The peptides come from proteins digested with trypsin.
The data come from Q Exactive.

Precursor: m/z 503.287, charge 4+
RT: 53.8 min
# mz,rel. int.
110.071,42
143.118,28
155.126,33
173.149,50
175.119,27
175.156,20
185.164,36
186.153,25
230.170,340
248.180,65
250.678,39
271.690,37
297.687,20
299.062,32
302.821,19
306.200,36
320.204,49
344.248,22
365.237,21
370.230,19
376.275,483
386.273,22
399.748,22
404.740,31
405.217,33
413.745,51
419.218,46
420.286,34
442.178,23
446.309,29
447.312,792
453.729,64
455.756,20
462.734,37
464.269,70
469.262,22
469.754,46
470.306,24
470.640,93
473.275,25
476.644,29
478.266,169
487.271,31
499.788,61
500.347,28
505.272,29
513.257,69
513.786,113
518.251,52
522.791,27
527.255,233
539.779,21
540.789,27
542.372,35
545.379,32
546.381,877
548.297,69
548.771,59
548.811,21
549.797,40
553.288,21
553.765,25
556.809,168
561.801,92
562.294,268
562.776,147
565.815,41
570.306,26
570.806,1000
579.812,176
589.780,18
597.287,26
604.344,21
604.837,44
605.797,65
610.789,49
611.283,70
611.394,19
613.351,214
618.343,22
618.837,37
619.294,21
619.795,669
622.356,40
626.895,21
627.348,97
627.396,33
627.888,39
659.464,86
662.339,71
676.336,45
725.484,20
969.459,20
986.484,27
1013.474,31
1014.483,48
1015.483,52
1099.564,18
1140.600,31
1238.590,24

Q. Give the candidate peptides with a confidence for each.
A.
1. (tmt)-RRS(ph)GASEANLIVAK(tmt) - secure

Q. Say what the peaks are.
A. b9-H3PO4^2 570.806 | y3 546.381 | y2 447.312 | b9^2 619.795 | y1 376.275 | intact tag 230.170 | b7^2 527.255 | b7-H3PO4^2 478.266 | b8^2 562.776 | b8-H3PO4^2 513.786 | b10-H3PO4^2 627.348 | y4 659.464 | b9-NH3^2 611.283 | b6-H2O^2 453.729 | b7-H2O^2 518.251 | b6-H3PO4^2 413.745 | b9-H2O^2 610.789 | b5^2 419.218 | b10^2 676.336 | b2^2 271.690 | b6^2 462.734 | b3-H3PO4^2 306.200 | b2 542.372 | b9-H3PO4 1140.600 | b8-H2O^2 553.765 | b9 1238.590 | b1 386.273 | b3-H3PO4 611.394 | b5-H3PO4^2 370.230